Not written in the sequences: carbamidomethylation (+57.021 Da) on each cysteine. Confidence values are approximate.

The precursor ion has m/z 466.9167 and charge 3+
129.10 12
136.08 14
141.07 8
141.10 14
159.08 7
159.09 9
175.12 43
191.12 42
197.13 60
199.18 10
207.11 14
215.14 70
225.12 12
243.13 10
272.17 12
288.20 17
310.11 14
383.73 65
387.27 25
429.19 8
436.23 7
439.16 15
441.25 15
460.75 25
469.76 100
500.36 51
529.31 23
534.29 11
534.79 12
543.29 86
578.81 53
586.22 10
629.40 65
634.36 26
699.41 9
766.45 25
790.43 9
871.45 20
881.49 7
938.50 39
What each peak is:
  175.12 y1
  288.20 y2
  387.27 y3
  500.36 y4
  629.40 y5
  766.45 y6
  383.73 y6^2
  881.49 y7
  441.25 y7^2
  938.50 y8
  469.76 y8^2
  543.29 y9^2
  578.81 y10^2
  243.13 b2
  460.75 y8-H2O^2
  534.29 y9-H2O^2
  225.12 b2-H2O
  215.14 a2
  310.11 GDH internal
  439.16 GDHE internal
  534.79 y9-H2O^2+i
Putative peptide: ELAFGDHELVIR
Chance of being right: 0.99
Modifications: none
Molecular formula: C63H99N17O19
Backbone bonds with an ion: 10 of 11
Organism: Homo sapiens
Residues whose order the peaks leave open: E1-L2

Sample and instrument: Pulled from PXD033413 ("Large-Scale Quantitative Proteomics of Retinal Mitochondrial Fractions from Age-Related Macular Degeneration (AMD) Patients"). In terms of species, the sample is from Homo sapiens. Conditions of this sample: material: retinal pigment epithelium, organelle-enriched fraction; clinical group: early AMD (Minnesota Grading System stage 2). The proteins underwent trypsin digestion. Instrument for these spectra: Orbitrap Fusion Lumos.